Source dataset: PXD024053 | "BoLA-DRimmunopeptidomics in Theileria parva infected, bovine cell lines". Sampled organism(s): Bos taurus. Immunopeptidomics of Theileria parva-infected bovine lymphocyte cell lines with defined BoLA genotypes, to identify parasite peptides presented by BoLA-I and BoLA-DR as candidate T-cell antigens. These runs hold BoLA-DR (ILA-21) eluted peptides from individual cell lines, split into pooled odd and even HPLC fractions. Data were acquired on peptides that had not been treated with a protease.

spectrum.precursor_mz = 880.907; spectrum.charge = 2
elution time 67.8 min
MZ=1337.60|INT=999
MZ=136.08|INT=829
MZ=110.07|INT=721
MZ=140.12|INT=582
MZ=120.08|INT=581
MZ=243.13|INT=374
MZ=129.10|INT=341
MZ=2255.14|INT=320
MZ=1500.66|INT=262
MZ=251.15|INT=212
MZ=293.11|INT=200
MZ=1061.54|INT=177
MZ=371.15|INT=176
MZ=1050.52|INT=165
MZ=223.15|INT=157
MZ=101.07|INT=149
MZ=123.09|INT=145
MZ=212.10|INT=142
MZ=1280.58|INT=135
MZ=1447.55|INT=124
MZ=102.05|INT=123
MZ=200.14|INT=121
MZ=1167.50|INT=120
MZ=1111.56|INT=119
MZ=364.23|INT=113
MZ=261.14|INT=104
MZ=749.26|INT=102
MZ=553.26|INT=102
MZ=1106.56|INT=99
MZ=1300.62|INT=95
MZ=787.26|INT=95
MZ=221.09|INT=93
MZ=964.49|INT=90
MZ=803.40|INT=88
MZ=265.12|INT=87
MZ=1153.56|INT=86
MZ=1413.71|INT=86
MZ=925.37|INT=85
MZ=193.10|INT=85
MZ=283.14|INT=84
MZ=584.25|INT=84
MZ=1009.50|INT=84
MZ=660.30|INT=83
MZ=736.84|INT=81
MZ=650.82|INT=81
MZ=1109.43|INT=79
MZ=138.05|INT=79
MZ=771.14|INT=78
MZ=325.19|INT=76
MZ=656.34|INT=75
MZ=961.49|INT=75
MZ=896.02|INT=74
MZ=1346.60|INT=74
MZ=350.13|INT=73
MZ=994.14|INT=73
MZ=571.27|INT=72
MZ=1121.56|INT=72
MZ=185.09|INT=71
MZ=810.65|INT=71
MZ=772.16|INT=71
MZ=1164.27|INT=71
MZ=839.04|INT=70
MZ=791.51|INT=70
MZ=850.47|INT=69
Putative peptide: DPGTSIKYSCDLGYEL
Chance of being right: 90%
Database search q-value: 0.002; Source protein: Complement C3d receptor 2 (CR2, E3UM64); Residues: 808-823
Identified fragments: imm E = 102.05; imm Y = 136.08; a2 = 185.09; y2-H2O = 243.13; y2 = 261.14; internal GYE = 350.13; b4 = 371.15; b6-H2O = 553.26; b6 = 571.27; b11^2+ = 584.25; b13-H2O^2+ = 660.30; b11 = 1167.50; b12 = 1280.58; b13 = 1337.60; b14 = 1500.66